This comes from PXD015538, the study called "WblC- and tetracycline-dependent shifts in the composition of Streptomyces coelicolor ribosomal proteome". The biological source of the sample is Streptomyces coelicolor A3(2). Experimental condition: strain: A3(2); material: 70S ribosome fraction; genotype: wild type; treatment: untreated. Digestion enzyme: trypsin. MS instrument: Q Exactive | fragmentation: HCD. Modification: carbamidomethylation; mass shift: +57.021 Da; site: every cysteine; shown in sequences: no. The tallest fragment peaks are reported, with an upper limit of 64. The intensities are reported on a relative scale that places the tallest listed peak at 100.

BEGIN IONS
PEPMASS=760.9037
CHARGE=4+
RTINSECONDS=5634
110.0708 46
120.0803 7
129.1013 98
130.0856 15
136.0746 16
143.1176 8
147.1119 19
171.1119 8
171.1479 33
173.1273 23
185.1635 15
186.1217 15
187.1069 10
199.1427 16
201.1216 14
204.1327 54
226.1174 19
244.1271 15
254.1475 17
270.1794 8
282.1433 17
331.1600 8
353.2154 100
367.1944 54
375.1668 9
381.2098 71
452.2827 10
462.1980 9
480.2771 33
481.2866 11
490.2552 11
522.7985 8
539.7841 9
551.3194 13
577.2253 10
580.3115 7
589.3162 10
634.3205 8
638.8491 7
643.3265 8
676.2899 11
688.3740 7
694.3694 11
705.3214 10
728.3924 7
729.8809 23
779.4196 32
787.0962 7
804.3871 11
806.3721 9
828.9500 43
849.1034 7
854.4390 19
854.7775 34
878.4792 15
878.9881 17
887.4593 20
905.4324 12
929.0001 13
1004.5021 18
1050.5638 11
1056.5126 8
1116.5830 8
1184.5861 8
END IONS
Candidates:
#1 [Gln->pyro-Glu]-QGLVVSDKMDKTVVVAVEDRVTHALYGK 0.99
Molecular formula: C134H222N36O42S; Precursor mass error: -6.8 ppm; Bond coverage: 20 of 27; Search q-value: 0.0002; Protein match: Small ribosomal subunit protein uS17 (rpsQ, Q9L0D1); Protein positions: 21-48; Species: Streptomyces coelicolor; Stretches of unproven order: Q1-L3, S6-D7, K8-M9, V17-E18, R20-T22
Peak identities: 110.07 Imm-H, 129.10 y1-18, 130.09 y1-17, 136.07 Imm-Y, 143.12 internal GL-28, 147.11 y1, 171.11 internal GL, 171.15 internal VV-28, 173.13 internal TV-28, 186.12 y2-18, 187.11 y2-17, 199.14 internal VV, 201.12 internal TV, 204.13 y2, 244.13 internal DK, 254.15 a3, 270.18 internal GLV, 282.14 b3, 331.16 internal SDK, 353.22 a4, 367.19 y3, 375.17 internal DKM, 381.21 b4, 452.28 a5, 462.20 internal SDKM, 480.28 b5, 522.80 y9(2+), 551.32 y5, 580.31 y10(2+), 634.32 b12-18(2+), 643.33 b12(2+), 688.37 y6, 694.37 y12(2+), 729.88 y13(2+), 779.42 y14(2+), 787.10 y21(3+), 828.95 y15(2+), 854.44 b24(3+), 854.78 b24(3+) iso1, 878.48 y16(2+), 878.99 y16(2+) iso1, 887.46 y24(3+), 929.00 y17(2+), 1050.56 y19(2+), 1056.51 b10, 1184.59 b11